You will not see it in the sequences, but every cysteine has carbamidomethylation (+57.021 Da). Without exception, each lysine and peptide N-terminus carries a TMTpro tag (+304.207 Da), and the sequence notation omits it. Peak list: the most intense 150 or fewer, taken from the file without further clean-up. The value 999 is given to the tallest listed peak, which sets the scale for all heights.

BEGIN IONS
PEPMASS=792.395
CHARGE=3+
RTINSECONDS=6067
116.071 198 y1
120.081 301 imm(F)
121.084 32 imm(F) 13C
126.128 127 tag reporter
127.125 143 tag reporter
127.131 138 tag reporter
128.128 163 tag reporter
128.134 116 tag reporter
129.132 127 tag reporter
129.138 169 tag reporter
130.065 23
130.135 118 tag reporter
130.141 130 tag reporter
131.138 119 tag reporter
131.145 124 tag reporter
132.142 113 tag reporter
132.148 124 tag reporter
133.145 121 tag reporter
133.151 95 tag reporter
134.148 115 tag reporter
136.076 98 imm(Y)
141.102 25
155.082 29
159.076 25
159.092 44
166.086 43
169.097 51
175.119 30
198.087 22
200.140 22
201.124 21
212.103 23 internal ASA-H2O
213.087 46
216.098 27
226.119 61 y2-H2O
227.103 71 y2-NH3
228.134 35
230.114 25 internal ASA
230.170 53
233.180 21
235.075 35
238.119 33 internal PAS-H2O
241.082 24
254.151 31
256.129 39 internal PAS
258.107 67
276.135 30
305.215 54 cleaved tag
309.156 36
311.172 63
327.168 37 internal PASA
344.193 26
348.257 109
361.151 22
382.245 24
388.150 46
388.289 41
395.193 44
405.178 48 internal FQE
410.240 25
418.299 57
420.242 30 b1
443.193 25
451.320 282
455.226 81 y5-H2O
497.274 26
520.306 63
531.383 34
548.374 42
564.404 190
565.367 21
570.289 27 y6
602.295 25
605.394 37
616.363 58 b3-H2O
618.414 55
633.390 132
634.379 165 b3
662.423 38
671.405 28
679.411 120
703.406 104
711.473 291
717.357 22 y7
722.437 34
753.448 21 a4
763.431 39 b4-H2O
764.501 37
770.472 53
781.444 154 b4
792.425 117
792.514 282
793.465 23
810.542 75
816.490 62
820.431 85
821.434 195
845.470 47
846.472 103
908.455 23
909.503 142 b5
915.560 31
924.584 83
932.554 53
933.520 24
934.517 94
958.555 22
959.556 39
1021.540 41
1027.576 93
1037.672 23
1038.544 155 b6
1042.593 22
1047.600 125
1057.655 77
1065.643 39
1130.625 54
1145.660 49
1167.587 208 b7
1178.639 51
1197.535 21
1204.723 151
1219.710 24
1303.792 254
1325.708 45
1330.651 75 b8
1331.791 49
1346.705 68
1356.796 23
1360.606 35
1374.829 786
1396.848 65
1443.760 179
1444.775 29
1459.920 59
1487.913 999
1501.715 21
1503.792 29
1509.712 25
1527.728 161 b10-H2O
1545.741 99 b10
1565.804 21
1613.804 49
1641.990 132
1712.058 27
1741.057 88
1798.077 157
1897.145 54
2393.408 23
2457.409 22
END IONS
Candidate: DLTFQEEYNTLFPASAQP, 99%
Mods: only the fixed ones | Elemental formula: C102[13C]7H160N22[15N]2O35 | Calculated monoisotopic mass: 2374.1653 Da | Explained intensity: 35% | Cleavages seen: 11 of 17 | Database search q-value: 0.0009 | Protein match: Synaptogyrin 1 (Syngr1, A0A0U1RRP1) | Protein positions: 174-191 | Taxon: Rattus norvegicus | Residues whose order the peaks leave open: L2-T3, N9-T10, P13-Q17
Probable co-eluting peptide: IISWQPPEVIQQYLSGGR (3+, m/z 792.44): y1 (175.119), b2 (531.383), b3 (618.414), y8 (908.455), b5 (932.554), y9 (1021.540), y12 (1346.705), y13 (1443.760)

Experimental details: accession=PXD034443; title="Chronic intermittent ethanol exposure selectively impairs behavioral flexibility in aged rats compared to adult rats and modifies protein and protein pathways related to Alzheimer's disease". Sample: Rattus norvegicus. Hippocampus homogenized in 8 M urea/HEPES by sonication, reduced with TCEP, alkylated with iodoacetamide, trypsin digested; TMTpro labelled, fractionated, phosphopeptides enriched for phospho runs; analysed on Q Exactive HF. The sample was digested using trypsin. Analysis was carried out on Q Exactive HF.